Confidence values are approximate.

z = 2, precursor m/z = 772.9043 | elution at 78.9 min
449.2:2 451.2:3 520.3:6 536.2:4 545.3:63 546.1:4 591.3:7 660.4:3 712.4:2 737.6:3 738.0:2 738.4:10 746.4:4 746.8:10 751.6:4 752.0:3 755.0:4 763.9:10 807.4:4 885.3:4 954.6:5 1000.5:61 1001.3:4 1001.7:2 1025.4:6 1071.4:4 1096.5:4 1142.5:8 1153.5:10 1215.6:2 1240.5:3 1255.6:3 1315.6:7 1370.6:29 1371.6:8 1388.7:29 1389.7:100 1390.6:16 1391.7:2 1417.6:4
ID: [TMTpro]-SGAAFFDAALDR, probability 99%
From protein: O-methyltransferase (KY5_6675, A0A291QJR9) | Position in protein: 152-163 | Species: Streptomyces formicae | Observed mass: 1543.794 Da | Order taken from the database: none
Identified fragments:
449.2 2 b2
451.2 3 none
520.3 6 b3
536.2 4 none
545.3 63 y5
546.1 4 none
591.3 7 b4
660.4 3 y6
712.4 2 none
737.6 3 none
738.0 2 none
738.4 10 b5
746.4 4 none
746.8 10 none
751.6 4 none
752.0 3 none
755.0 4 none
763.9 10 parent-H2O²⁺
807.4 4 y7
885.3 4 b6
954.6 5 none
1000.5 61 b7
1001.3 4 b7 iso1
1001.7 2 none
1025.4 6 y9
1071.4 4 b8
1096.5 4 y10
1142.5 8 b9
1153.5 10 y11
1215.6 2 none
1240.5 3 none
1255.6 3 b10
1315.6 7 none
1370.6 29 b11
1371.6 8 b11 iso1
1388.7 29 none
1389.7 100 none
1390.6 16 none
1391.7 2 none
1417.6 4 none

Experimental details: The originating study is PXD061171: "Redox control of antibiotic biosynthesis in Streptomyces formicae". The material is from Streptomyces formicae. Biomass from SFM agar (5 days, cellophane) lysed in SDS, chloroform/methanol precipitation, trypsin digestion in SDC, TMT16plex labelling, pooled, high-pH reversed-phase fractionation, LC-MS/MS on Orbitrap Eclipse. Experimental condition: material: whole-cell biomass; medium: SFM agar; time: 5 days growth. The proteins had been digested by trypsin. Instrument = Orbitrap Eclipse; fragmentation = CID. The fragment scans are low resolution (about ±0.5 m/z).